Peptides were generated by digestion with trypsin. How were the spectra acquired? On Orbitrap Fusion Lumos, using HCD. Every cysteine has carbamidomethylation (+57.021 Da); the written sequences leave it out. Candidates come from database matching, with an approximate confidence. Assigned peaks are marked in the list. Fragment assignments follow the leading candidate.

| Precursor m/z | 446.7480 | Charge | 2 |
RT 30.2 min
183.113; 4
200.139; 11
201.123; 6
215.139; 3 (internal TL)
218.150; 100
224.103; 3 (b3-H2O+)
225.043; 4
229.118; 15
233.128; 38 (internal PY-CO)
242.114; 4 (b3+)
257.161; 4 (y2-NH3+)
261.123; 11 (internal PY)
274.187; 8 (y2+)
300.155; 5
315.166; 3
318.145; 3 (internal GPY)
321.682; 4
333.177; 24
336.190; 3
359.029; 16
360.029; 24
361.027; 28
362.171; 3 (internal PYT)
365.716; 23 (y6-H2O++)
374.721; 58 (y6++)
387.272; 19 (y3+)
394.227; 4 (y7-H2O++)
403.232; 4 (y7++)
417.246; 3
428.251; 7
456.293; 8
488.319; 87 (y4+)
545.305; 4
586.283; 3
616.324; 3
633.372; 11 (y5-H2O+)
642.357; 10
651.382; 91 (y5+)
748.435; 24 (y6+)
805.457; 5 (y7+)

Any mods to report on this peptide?
Nope.

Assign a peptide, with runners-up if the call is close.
{"SGPYTLVR": 0.99}